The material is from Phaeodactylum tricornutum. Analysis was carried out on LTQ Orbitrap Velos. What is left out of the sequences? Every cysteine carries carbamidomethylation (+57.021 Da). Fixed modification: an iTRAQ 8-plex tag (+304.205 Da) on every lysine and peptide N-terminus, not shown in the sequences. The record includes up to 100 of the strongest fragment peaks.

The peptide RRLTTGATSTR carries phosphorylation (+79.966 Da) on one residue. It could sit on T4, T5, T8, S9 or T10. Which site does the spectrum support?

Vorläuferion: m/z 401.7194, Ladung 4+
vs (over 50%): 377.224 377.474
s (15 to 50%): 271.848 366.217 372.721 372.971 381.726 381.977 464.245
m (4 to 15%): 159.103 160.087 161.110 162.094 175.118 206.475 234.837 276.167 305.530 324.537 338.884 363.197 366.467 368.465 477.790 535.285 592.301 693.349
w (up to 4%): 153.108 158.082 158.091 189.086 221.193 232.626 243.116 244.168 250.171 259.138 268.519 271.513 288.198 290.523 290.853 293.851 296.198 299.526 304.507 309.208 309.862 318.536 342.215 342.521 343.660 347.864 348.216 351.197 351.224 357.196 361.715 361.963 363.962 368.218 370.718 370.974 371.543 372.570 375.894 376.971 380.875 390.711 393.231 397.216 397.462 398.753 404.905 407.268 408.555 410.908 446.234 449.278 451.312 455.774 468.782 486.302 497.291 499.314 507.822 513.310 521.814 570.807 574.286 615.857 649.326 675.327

It is on T4, making the peptide RRLT(ph)TGATSTR. Take b4 3+ at 304.507 and y7 at 693.349: this evidence fits T4 and not T5. Looking at y4 at 464.245, y6 at 592.301 and y7 at 693.349, the match is with T4, not with T8. T4, not S9, is consistent with y3 at 363.197, y4 at 464.245 and y6 at 592.301.

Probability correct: 95%
Peaks accounted for: y1-NH3 at 158.091, y1 at 175.118, b2 3+ at 206.475, y4 2+ at 232.626, b3 3+ at 244.168, y2-NH3 at 259.138, y2 at 276.167, b4 3+ at 304.507, b2 2+ at 309.208, b6 3+ at 357.196, y3 at 363.197, precursor-H3PO4 4+ at 377.224, precursor-H3PO4 4+ isotope at 377.474, b7 3+ at 380.875, precursor-H2O 4+ at 397.216, precursor-NH3 4+ at 397.462, b4-H3PO4 2+ at 407.268, y4-H2O at 446.234, y4 at 464.245, b6-H3PO4 2+ at 486.302, b7-H3PO4 2+ at 521.814, y5 at 535.285, b7 2+ at 570.807, y6-H2O at 574.286, y6 at 592.301, b9-H3PO4 2+ at 615.857, y7-H2O at 675.327, y7 at 693.349